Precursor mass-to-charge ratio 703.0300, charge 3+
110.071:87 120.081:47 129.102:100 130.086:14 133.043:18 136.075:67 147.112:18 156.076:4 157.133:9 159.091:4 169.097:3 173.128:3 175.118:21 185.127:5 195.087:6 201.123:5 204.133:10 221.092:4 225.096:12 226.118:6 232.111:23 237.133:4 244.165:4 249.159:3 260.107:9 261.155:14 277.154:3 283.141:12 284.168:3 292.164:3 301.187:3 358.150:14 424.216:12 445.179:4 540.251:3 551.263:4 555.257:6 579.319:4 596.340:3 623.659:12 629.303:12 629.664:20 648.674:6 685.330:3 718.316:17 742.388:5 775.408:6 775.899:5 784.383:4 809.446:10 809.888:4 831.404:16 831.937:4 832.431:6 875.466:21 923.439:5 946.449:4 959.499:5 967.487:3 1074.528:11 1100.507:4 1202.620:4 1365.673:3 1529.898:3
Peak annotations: 147.112: y1 +K; 204.133: y2 +G; 261.155: y3 +G; 424.216: y4 +Y; 555.257: y5 +M; 718.316: y6 +Y; 831.404: y7 +I; 959.499: y8 +K; 1074.528: y9 +D; 1202.620: y10 +K; 1365.673: y11 +Y; 775.408: y13^2 +AL; 831.937: y14^2 +L; 875.466: y15^2 +S; 629.664: y16^3 +H; 648.674: y17^3 +G; 221.092: b2 +YG; 358.150: b3 +H; 445.179: b4 +S; 629.303: b6 +LA; 742.388: b7 +L; 129.102: y1-18; 130.086: y1-17; 540.251: b5-18; 157.133: int(LA-28); 173.128: int(SL-28); 185.127: int(LA); 195.087: int(GH); 201.123: int(SL); 225.096: int(HS); 249.159: int(LY-28); 277.154: int(LY); 292.164: int(YK); 110.071: imm. H; 136.075: imm. Y
Peptide: YGHSLALYKDKIYMYGGK - 0.99
Modified residues: none
Calculated mass: 2106.0608 Da
Mass error: +3.5 ppm
Matched intensity: 69%
From protein: Attractin (ATRN, O75882)
Taxon: Homo sapiens
Measured neutral mass: 2106.068 Da

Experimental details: In terms of species, the sample is from Homo sapiens. Experimental condition: material: urine; clinical group: healthy; extract: protein fraction (ultrafiltration retentate, digested); fraction: fraction 7-9; method: LC-MS/MS, Q Exactive. Fragmentation mode: HCD.